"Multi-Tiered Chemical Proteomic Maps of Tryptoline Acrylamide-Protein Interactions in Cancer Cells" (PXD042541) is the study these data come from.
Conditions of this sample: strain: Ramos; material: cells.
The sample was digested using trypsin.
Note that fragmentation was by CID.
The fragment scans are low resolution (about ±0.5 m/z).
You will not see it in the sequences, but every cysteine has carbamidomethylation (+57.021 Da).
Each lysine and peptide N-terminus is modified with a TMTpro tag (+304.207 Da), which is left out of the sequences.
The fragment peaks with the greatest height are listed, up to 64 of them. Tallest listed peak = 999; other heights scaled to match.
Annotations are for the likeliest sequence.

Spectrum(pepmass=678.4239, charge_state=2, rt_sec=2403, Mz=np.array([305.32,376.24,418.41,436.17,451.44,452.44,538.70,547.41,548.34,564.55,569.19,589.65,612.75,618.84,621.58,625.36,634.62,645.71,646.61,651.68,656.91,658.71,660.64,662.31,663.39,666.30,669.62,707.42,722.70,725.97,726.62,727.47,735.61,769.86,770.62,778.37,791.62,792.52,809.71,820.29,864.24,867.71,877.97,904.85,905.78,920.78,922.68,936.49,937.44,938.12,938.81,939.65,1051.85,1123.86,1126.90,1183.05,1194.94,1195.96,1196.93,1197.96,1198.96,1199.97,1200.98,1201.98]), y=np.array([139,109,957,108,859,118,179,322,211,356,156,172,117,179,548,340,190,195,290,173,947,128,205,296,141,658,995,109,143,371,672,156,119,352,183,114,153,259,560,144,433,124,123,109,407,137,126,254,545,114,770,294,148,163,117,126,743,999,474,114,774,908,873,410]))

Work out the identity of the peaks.
451.44 y1 +K, 564.55 y2 +L, 621.58 y3 +G, 722.70 y4 +T, 809.71 y5 +S, 938.81 y6 +E, 418.41 b1 +L, 547.41 b2 +E, 634.62 b3 +S, 735.61 b4 +T, 792.52 b5 +G, 905.78 b6 +L, 791.62 y5-18, 669.62 precursor-18^2+, 452.44 y1 13C, 939.65 y6 13C

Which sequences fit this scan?
LESTGLK
Match confidence: 99%

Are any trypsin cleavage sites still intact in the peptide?
None present.